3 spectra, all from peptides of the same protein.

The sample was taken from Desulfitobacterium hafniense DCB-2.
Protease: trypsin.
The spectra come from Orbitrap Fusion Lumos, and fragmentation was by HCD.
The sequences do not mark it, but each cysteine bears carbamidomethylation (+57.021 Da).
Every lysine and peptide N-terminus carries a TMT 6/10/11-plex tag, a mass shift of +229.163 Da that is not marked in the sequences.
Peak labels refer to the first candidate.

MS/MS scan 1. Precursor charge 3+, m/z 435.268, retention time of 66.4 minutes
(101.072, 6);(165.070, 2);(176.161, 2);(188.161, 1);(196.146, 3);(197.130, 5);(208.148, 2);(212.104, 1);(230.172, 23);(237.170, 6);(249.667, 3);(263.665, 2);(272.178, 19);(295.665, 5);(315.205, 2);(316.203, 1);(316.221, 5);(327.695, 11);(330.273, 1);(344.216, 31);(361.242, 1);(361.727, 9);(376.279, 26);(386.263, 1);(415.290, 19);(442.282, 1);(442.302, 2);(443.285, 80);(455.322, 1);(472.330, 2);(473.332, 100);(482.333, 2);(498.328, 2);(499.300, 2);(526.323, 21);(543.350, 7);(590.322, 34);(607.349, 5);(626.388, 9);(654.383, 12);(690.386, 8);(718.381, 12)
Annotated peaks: 376.279 [y1+ +K] | 473.332 [y2+ +P] | 237.170 [y2++] | 344.216 [b1+ +N] | 443.285 [b2+ +V] | 590.322 [b3+ +M[+15.9949]] | 718.381 [b4+ +Q] | 455.322 [y2-H2O+] | 526.323 [b3-CH4SO+] | 654.383 [b4-CH4SO+] | 316.221 [a1+] | 415.290 [a2+] | 690.386 [a4+] | 101.072 [imm. Q] | 230.172 [intact tag]
Call: NVM[+15.9949]QIPK
Confidence: 99%
Close rivals: none close

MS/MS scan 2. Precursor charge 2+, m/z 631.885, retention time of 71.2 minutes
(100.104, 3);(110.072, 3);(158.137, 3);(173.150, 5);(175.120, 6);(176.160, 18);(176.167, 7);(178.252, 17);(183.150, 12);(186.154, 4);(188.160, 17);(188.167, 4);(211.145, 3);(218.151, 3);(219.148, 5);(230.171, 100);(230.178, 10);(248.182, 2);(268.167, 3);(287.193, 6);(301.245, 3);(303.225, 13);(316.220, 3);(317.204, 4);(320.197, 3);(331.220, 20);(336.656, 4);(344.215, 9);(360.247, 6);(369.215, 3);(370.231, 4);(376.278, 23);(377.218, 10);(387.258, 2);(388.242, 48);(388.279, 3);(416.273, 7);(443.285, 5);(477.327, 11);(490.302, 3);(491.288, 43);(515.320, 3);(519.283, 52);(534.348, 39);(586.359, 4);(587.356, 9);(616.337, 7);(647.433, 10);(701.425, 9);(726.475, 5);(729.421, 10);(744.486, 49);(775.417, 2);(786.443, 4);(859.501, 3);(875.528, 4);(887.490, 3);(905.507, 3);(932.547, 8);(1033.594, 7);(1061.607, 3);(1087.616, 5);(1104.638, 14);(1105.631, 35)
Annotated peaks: 376.278 [y1+ +K] | 477.327 [y2+ +T] | 534.348 [y3+ +G] | 647.433 [y4+ +I] | 744.486 [y5+ +P] | 875.528 [y6+ +M] | 932.547 [y7+ +G] | 331.220 [b1+ +T] | 388.242 [b2+ +G] | 519.283 [b3+ +M] | 616.337 [b4+ +P] | 729.421 [b5+ +I] | 786.443 [b6+ +G] | 887.490 [b7+ +T] | 726.475 [y5-H2O+] | 370.231 [b2-H2O+] | 303.225 [a1+] | 360.247 [a2+] | 491.288 [a3+] | 701.425 [a5+] | 859.501 [a7+] | 183.150 [internal-PI-CO] | 211.145 [internal-PI] | 268.167 [internal-PIG] | 369.215 [internal-PIGT] | 230.171 [intact tag]
Call: TGMPIGTK
Confidence: 99%
Close rivals: none close

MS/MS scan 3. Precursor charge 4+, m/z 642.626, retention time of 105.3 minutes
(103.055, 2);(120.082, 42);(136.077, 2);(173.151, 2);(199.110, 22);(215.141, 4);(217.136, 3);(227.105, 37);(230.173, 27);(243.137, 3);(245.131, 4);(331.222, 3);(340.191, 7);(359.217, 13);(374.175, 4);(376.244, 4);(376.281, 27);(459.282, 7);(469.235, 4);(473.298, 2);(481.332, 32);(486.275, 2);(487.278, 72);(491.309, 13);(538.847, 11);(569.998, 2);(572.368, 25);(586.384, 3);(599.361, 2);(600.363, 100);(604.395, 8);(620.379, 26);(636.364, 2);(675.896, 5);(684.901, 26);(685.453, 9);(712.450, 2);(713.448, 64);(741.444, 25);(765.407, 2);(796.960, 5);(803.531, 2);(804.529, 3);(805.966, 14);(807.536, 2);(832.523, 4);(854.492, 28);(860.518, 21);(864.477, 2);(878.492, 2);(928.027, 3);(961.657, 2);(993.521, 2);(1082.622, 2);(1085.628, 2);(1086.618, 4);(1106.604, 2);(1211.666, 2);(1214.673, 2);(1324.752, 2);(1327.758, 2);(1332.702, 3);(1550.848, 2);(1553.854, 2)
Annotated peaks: 376.281 [y1+ +K] | 491.309 [y2+ +D] | 604.395 [y3+ +I] | 961.657 [y4+ +K] | 481.332 [y4++] | 538.847 [y5++ +D] | 620.379 [y6++ +Y] | 684.901 [y7++ +E] | 741.444 [y8++ +I] | 805.966 [y9++ +E] | 854.492 [y10++ +P] | 569.998 [y10+++] | 928.027 [y11++ +F] | 359.217 [b1+ +E] | 487.278 [b2+ +Q] | 600.363 [b3+ +L] | 713.448 [b4+ +I] | 860.518 [b5+ +F] | 1086.618 [b7+ +PE] | 473.298 [y2-H2O+] | 586.384 [y3-H2O+] | 675.896 [y7-H2O++] | 796.960 [y9-H2O++] | 331.222 [a1+] | 459.282 [a2+] | 572.368 [a3+] | 685.453 [a4+] | 832.523 [a5+] | 199.110 [internal-PE-CO] | 215.141 [internal-EI-CO] | 217.136 [internal-FP-CO] | 227.105 [internal-PE] | 243.137 [internal-EI] | 245.131 [internal-FP] | 340.191 [internal-PEI] | 374.175 [internal-FPE] | 469.235 [internal-PEIE] | 636.364 [internal-YDK] | 765.407 [internal-EYDK] | 120.082 [imm. F] | 136.077 [imm. Y] | 230.173 [intact tag]
Call: EQLIFPEIEYDKIDK
Confidence: 99%
Close rivals: none close

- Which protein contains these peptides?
  Large ribosomal subunit protein uL5 (rplE, B8G1X8).

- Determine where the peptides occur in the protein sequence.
  NVMQIPK (24-30), TGMPIGTK (81-88), EQLIFPEIEYDKIDK (134-148).

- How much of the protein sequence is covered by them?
  The peptides cover 30 of the 179 residues, i.e. 17%.